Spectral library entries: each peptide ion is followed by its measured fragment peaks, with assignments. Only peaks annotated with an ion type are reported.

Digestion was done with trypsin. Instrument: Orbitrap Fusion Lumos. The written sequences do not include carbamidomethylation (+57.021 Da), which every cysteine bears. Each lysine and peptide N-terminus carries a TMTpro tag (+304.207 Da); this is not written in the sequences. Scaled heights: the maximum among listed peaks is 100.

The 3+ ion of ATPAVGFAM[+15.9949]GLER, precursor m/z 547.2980
	120.080, 28 F immonium
	175.118, 8 y1
	305.215, 10 tag ion
	376.251, 20 b1
	459.288, 24 b2-H2O
	474.266, 27 y4
	477.299, 78 b2
	557.306, 20 y5-CH4SO
	617.395, 15 a4
	621.299, 17 y5
	628.340, 33 y6-CH4SO
	645.388, 100 b4
	692.337, 20 y6
	716.461, 6 a5
	744.455, 7 b5
	775.407, 15 y7-CH4SO
	801.478, 30 b6
	832.430, 58 y8-CH4SO
	839.405, 11 y7
	896.429, 23 y8
	931.500, 8 y9-CH4SO
Probability correct: 0.99

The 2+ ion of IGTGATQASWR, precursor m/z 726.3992
	159.091, 10 W immonium
	175.119, 28 y1
	305.214, 23 tag ion
	344.171, 11 y2-NH3
	361.198, 10 y2
	390.303, 28 a1
	418.298, 55 b1
	431.202, 8 y3-NH3
	448.231, 9 y3
	475.320, 11 b2
	502.240, 7 y4-NH3
	519.265, 10 y4
	576.368, 11 b3
	633.389, 8 b4
	704.423, 15 b5
	717.393, 27 precursor-H2O²⁺
	805.472, 15 b6
	876.430, 22 y8
	933.532, 13 b7
	977.475, 12 y9
	1004.568, 15 b8
	1034.498, 100 y10
	1073.589, 8 b9-H2O
	1091.599, 17 b9
Probability correct: 0.99

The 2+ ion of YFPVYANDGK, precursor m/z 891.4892
	305.214, 19 tag ion
	360.192, 4 PVY internal
	440.283, 28 a1
	451.320, 12 y1
	468.278, 100 b1
	508.342, 63 y2
	587.352, 28 a2
	615.346, 91 b2
	623.369, 16 y3
	660.298, 4 PVYAND internal
	712.397, 7 b3
	737.411, 25 y4
	783.472, 13 a4
	808.448, 32 y5
	811.466, 32 b4
	882.975, 7 precursor-NH3²⁺
	946.537, 5 a5
	971.512, 36 y6
	974.530, 20 b5
	1045.569, 12 b6
	1070.582, 5 y7
	1150.609, 5 y8-NH3
	1159.605, 7 b7
	1167.632, 64 y8
	1274.634, 16 b8
	1314.701, 23 y9
Probability correct: 0.99

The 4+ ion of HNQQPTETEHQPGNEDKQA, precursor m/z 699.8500
	110.071, 23 H immonium
	200.103, 8 y2-H2O
	221.640, 8 b1²⁺
	266.125, 10 HQ internal
	278.662, 31 b2²⁺
	305.214, 13 tag ion
	334.178, 16 b3-NH3²⁺
	342.691, 100 b3²⁺
	398.208, 19 b4-NH3²⁺
	406.720, 47 b4²⁺
	414.279, 11 a1
	442.274, 49 b1
	496.215, 7 TEHQ internal
	502.914, 8 b10³⁺
	556.317, 38 b2
	558.239, 9 PTETE internal
	581.804, 21 y8²⁺
	650.416, 20 y3
	684.376, 28 b3
	685.335, 8 b9²⁺
	695.298, 17 PTETEH internal
	753.866, 13 b10²⁺
	765.441, 16 y4
	812.433, 33 b4
	817.895, 9 b11²⁺
	945.495, 11 PGNEDK internal
	984.468, 13 y15-NH3²⁺
	992.979, 20 y15²⁺
	1145.579, 8 y8-NH3
	1162.602, 64 y8
Probability correct: 0.99